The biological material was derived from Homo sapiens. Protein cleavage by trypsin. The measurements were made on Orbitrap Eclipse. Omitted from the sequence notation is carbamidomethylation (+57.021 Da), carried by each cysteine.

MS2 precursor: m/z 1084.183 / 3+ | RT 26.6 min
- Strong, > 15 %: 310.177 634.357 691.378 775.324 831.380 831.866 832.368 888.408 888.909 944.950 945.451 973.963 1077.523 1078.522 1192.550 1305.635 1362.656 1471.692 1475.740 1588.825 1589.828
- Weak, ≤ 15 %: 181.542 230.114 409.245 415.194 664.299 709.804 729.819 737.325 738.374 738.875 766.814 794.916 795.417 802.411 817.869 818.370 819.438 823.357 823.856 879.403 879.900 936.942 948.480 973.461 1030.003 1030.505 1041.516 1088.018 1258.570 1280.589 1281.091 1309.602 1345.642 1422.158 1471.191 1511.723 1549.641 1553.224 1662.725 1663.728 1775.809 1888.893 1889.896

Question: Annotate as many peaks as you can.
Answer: 310.177 (y2 +YK); 409.245 (y3 +V); 634.357 (y5 +PQ); 691.378 (y6 +G); 819.438 (y7 +Q); 948.480 (y8 +E); 1077.523 (y9 +E); 1192.550 (y10 +D); 1305.635 (y11 +I); 1362.656 (y12 +G); 1475.740 (y13 +I); 738.374 (y13++); 1588.825 (y14 +L); 794.916 (y14++); 230.114 (b2 +TQ); 415.194 (b4 +NA); 831.380 (b7 +EMR); 1041.516 (b9 +PL); 1258.570 (b11 +GC); 709.804 (b12++ +C); 1549.641 (b13 +M); 775.324 (b13++); 1662.725 (b14 +I); 831.866 (b14++); 1775.809 (b15 +L); 888.408 (b15++); 1888.893 (b16 +I); 944.950 (b16++); 973.461 (b17++ +G); 1030.003 (b18++ +I); 1280.589 (b22++); 1471.191 (b26++); 802.411 (y7-NH3); 1345.642 (y12-NH3); 766.814 (b13-NH3++); 823.357 (b14-NH3++); 879.403 (b15-H2O++); 879.900 (b15-NH3++); 738.875 (y13++ iso1); 795.417 (y14++ iso1); 823.856 (b14-NH3++ iso1); 832.368 (b14++ iso1); 888.909 (b15++ iso1); 945.451 (b16++ iso1); 973.963 (b17++ iso1); 1030.505 (b18++ iso1); 1078.522 (y9 iso1); 1281.091 (b22++ iso1); 1471.692 (b26++ iso1); 1589.828 (y14 iso1); 1663.728 (b14 iso1); 1889.896 (b16 iso1)

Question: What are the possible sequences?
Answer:
1) TQNAEMRPLGCCMILIGIDEEQGPQVYK (firm)

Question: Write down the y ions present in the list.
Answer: y2, y3, y5, y6, y7, y8, y9, y10, y11, y12, y13 and y14.

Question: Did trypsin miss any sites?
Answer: No missed cleavages.

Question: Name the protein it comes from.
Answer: Proteasome subunit alpha type-6 (PSMA6, P60900), residues 126 to 153.